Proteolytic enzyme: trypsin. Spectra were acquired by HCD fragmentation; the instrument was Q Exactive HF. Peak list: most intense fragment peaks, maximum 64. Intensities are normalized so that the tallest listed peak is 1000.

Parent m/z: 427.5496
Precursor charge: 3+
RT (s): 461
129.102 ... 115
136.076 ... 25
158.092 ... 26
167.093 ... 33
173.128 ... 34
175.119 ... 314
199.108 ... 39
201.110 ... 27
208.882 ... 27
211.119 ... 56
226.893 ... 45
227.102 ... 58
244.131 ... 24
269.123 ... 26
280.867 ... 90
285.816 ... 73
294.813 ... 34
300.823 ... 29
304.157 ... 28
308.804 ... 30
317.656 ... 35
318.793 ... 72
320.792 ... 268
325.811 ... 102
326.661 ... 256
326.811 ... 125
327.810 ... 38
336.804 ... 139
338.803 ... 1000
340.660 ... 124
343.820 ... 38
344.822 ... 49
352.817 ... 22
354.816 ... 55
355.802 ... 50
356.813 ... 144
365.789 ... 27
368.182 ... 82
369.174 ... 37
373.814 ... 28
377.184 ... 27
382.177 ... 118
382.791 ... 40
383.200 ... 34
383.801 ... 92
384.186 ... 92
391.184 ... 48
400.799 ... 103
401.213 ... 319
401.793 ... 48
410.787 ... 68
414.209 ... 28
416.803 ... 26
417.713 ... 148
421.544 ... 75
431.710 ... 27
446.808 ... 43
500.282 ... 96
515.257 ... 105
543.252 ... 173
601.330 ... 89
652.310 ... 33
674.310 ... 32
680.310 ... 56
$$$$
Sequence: ARE[+57.0215]EHTVPER
Reliability: tentative
Lower-ranked matches: AREE[+57.0215]HTVPER (doubtful); [+57.0215]-AREEHTVPER (doubtful)
Too few site-determining ions to place the modification firmly.
Neutral mass: 1279.627 Da
Assigned peaks, assuming the first: 175.119 is y1 | 401.213 is y3 | 201.110 is y3++ | 500.282 is y4 | 601.330 is y5 | 414.209 is b3 | 543.252 is b4 | 680.310 is b5 | 340.660 is b5++ | 391.184 is b6++ | 158.092 is y1-NH3 | 383.200 is y3-H2O | 384.186 is y3-NH3 | 211.119 is b2-NH3 | 382.177 is b6-H2O++ | 431.710 is b7-H2O++ | 515.257 is a4 | 421.544 is precursor-H2O+++